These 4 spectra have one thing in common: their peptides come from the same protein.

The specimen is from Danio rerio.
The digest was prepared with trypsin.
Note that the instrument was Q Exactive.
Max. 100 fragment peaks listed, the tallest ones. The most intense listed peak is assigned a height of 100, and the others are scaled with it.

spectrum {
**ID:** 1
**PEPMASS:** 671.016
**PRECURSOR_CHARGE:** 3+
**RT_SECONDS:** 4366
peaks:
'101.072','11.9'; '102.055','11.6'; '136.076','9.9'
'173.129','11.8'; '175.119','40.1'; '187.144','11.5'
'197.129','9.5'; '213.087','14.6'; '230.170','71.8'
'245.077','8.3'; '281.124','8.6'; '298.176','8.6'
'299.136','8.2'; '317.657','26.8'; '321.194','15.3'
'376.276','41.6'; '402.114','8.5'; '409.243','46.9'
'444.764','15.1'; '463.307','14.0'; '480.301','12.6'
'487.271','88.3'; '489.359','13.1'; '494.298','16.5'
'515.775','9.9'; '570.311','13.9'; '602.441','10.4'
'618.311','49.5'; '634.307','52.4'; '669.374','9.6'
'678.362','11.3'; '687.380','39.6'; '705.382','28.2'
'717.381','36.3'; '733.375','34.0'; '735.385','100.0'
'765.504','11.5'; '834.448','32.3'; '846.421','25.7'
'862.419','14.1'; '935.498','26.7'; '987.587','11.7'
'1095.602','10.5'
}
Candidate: (+229.16)-AGEM(+15.99)VETLTVGGTTMIR (secure)
Identified fragments: 102.055 is imm. E | 175.119 is y1 | 230.170 is intact tag | 487.271 is b3 | 570.311 is b4-CH4SO | 634.307 is b4 | 669.374 is b5-CH4SO | 678.362 is y6 | 705.382 is a5 | 733.375 is b5 | 735.385 is y7 | 834.448 is y8 | 862.419 is b6 | 935.498 is y9

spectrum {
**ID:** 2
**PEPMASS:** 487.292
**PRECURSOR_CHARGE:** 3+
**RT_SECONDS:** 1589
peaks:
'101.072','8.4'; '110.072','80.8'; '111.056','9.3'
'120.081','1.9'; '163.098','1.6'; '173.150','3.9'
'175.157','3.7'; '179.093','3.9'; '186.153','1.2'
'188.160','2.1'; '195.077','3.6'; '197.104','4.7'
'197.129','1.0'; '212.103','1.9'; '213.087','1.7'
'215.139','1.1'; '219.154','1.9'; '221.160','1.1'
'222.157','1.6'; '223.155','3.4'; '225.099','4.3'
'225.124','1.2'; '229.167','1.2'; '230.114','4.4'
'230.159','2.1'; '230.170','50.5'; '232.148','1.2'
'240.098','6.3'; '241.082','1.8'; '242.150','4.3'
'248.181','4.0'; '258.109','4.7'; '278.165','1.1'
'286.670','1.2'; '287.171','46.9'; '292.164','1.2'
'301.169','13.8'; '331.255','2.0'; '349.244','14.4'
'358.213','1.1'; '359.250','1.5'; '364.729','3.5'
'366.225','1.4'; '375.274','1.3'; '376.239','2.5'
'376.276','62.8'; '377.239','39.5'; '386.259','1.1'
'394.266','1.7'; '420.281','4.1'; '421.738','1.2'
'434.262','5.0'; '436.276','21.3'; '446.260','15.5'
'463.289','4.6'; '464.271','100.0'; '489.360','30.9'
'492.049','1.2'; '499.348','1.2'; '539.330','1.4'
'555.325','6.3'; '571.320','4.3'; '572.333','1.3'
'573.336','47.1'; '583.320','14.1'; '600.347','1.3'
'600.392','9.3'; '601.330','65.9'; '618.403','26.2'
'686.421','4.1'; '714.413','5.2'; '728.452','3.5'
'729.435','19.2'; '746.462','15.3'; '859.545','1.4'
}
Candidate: (+229.16)-FSHIQEIK(+229.16) (secure)
Identified fragments: 101.072 is imm. Q | 110.072 is imm. H | 120.081 is imm. F | 197.104 is int. SH-CO | 225.099 is int. SH | 230.114 is int. QE-CO | 230.170 is intact tag | 240.098 is int. QE-H2O | 242.150 is int. IQ | 258.109 is int. QE | 292.164 is b3-H2O++ | 301.169 is b3++ | 349.244 is a1 | 359.250 is y1-NH3 | 364.729 is y4-H2O++ | 376.276 is y1 | 377.239 is b1 | 421.738 is b5++ | 436.276 is a2 | 446.260 is b2-H2O | 464.271 is b2 | 489.360 is y2 | 573.336 is a3 | 583.320 is b3-H2O | 600.392 is y3-H2O | 601.330 is b3 | 618.403 is y3 | 686.421 is a4 | 714.413 is b4 | 728.452 is y4-H2O | 729.435 is y4-NH3 | 746.462 is y4 | 859.545 is y5

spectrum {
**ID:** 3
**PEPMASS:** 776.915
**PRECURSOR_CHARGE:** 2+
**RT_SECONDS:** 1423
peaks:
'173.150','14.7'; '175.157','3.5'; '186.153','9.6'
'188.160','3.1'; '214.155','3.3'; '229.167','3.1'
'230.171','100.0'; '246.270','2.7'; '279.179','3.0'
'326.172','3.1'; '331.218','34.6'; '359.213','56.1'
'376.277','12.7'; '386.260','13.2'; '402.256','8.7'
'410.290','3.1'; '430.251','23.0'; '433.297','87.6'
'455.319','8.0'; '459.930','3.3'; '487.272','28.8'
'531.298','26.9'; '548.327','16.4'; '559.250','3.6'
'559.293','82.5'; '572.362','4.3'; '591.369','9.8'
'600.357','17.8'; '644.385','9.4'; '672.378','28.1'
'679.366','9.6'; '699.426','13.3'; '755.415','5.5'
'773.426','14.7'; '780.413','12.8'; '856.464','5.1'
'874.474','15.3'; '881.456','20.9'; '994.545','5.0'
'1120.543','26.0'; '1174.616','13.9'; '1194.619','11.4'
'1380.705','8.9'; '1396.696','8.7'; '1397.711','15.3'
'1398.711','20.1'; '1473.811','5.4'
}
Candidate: (+229.16)-EAEITTMDGK(+229.16) (secure)
Identified fragments: 230.171 is intact tag | 331.218 is a1 | 359.213 is b1 | 376.277 is y1 | 402.256 is a2 | 430.251 is b2 | 433.297 is y2 | 531.298 is a3 | 548.327 is y3 | 559.293 is b3 | 644.385 is a4 | 672.378 is b4 | 679.366 is y4 | 755.415 is b5-H2O | 773.426 is b5 | 780.413 is y5 | 856.464 is b6-H2O | 874.474 is b6 | 881.456 is y6 | 994.545 is y7 | 1120.543 is b8 | 1194.619 is y9

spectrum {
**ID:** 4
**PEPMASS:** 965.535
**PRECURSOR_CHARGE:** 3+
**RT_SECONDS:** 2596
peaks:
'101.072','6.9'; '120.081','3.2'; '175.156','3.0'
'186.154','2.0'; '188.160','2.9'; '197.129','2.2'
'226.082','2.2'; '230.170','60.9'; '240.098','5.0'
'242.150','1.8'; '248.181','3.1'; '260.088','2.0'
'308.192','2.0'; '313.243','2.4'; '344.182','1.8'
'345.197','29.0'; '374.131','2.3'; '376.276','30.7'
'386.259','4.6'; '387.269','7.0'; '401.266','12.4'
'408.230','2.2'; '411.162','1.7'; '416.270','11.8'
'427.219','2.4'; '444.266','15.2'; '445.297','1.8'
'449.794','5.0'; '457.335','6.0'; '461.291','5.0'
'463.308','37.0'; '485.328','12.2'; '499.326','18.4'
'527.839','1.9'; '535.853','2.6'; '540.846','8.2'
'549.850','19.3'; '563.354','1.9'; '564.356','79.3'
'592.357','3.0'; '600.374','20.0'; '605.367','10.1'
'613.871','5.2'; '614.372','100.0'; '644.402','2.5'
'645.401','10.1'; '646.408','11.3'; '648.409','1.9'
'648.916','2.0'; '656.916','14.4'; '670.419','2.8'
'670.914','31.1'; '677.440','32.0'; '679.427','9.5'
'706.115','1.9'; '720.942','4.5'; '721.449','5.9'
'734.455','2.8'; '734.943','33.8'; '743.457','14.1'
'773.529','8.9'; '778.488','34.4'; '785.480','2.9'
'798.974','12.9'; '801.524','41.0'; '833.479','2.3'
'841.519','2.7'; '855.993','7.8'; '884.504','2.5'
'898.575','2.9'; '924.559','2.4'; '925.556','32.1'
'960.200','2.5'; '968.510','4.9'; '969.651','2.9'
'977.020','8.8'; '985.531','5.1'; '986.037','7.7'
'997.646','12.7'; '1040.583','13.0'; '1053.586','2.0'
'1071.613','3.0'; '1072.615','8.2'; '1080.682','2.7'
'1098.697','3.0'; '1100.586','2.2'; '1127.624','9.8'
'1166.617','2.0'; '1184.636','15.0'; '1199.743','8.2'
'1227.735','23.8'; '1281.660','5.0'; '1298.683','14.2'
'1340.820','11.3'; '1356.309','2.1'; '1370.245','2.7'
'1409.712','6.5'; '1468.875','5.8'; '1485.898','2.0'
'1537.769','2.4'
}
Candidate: (+229.16)-DVK(+229.16)PVTEIQQNGSDFTITSK(+229.16) (secure)
Identified fragments: 101.072 is imm. Q | 120.081 is imm. F | 197.129 is int. PV | 230.170 is intact tag | 242.150 is int. IQ | 260.088 is int. GSD | 344.182 is int. TEI | 345.197 is b1 | 374.131 is int. NGSD | 376.276 is y1 | 401.266 is b3++ | 416.270 is a2 | 427.219 is int. PVTE | 444.266 is b2 | 445.297 is y2-H2O | 449.794 is b4++ | 457.335 is int. VK(+229.16) | 463.308 is y2 | 499.326 is b5++ | 540.846 is b6-H2O++ | 549.850 is b6++ | 564.356 is y3 | 605.367 is b7-H2O++ | 614.372 is b7++ | 670.914 is b8++ | 677.440 is y4 | 734.943 is b9++ | 773.529 is a3 | 778.488 is y5 | 798.974 is b10++ | 801.524 is b3 | 855.993 is b11++ | 884.504 is b12++ | 898.575 is b4 | 925.556 is y6 | 969.651 is a5 | 977.020 is b14-NH3++ | 985.531 is b14++ | 986.037 is b14++ iso1 | 997.646 is b5 | 1040.583 is y7 | 1080.682 is b6-H2O | 1098.697 is b6 | 1100.586 is b16-H2O++ | 1127.624 is y8 | 1166.617 is y9-H2O | 1184.636 is y9 | 1199.743 is a7 | 1227.735 is b7 | 1281.660 is y10-NH3 | 1298.683 is y10 | 1340.820 is b8 | 1409.712 is y11-NH3 | 1468.875 is b9 | 1537.769 is y12-NH3

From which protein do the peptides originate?
Fatty acid-binding protein 10-A, liver basic (fabp10a, Q9I8L5).

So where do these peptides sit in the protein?
DVKPVTEIQQNGSDFTITSK (34-53), EAEITTMDGK (68-77), FSHIQEIK (97-104), AGEMVETLTVGGTTMIR (105-121).

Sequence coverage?
55 of the 126 residues, or 44%.